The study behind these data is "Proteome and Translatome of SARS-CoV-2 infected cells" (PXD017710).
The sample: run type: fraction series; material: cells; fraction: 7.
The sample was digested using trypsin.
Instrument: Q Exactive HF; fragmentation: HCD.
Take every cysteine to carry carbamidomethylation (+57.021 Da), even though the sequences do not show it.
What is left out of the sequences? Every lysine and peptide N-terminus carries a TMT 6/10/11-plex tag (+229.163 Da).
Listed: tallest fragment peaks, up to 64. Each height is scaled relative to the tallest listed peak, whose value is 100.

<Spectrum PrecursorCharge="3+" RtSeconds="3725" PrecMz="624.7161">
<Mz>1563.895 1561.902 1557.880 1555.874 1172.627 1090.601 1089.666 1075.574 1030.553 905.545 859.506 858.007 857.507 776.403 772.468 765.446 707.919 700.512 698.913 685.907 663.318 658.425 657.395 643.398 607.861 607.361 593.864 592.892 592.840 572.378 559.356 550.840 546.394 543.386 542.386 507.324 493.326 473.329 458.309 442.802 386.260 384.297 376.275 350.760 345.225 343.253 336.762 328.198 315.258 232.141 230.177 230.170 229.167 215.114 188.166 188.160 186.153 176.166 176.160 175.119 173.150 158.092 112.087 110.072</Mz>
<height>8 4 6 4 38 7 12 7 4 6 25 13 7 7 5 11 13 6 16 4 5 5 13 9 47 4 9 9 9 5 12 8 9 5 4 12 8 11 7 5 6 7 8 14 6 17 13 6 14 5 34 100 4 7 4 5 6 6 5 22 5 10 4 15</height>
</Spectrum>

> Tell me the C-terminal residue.
R (arginine).

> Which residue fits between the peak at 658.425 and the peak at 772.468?
They sit 114.043 apart, and that matches asparagine (N) (residue mass 114.043).

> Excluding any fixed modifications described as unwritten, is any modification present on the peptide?
No, none.

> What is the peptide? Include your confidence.
IKPSESNVTILGR (very strong, 99%)

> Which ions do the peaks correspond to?
112.087 (imm R-NH3), 158.092 (y1-NH3), 175.119 (y1), 215.114 (y2-NH3), 230.170 (intact tag), 232.141 (y2), 315.258 (a1), 328.198 (y3-NH3), 343.253 (b1), 345.225 (y3), 350.760 (b2++), 442.802 (b4++), 458.309 (y4), 507.324 (b5++), 550.840 (b6++), 559.356 (y5), 607.861 (b7++), 657.395 (b8++), 658.425 (y6), 698.913 (b9-H2O++), 700.512 (b2), 707.919 (b9++), 765.446 (y12++), 772.468 (y7), 859.506 (y8), 1075.574 (y10), 1172.627 (y11)

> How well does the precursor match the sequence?
The theoretical m/z is 624.7155, which gives an error of +1.0 ppm.

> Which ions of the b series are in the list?
b1, b2, b4, b5, b6, b7, b8 and b9.